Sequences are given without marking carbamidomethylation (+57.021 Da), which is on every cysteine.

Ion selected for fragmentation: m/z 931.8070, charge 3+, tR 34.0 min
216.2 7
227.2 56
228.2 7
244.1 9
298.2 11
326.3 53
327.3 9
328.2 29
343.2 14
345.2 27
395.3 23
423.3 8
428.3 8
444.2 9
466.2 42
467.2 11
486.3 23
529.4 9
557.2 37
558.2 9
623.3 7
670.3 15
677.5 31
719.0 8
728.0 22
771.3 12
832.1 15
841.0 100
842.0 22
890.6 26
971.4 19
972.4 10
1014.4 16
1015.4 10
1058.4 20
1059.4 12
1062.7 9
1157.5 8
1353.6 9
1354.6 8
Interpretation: (+42.01)-ALVCALTNEVPETPVVSPHSGAVFEK
Probability: 99%
Mods: acetylation on the N-terminus; Elemental formula: C124H197N31O40S; Intensity explained: 68%; Bonds covered: 13 of 25; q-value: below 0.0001; Measured neutral mass: 2792.399 Da; Order not shown by the fragments: A1-L2, C4-A5, N8-E9, P11-E12, P14-V15, P18-V23, F24-K26
Identified fragments: y3 (423.3), y9 (971.4), y10 (1058.4), y11 (1157.5), y13 (1353.6), y13^2+ (677.5), y14^2+ (728.0), y16^2+ (841.0), y17^2+ (890.6), y20^2+ (1062.7), b2 (227.2), b3 (326.3), b5 (557.2), b6 (670.3), b7 (771.3), b9 (1014.4), y14-H2O^2+ (719.0), a3 (298.2), y9^2+ or b4 (486.3), b5 M+1 (558.2), y9 M+1 (972.4), b9 M+1 (1015.4), y10 M+1 (1059.4), y13 M+1 (1354.6)

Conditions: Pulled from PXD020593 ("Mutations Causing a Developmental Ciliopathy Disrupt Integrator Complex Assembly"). Species in the dataset: Drosophila melanogaster and Homo sapiens. The sample: strain: S2. The proteins had been digested by trypsin. Measurements were performed with Orbitrap Fusion as the instrument. Fragment m/z values are accurate only to about 0.5.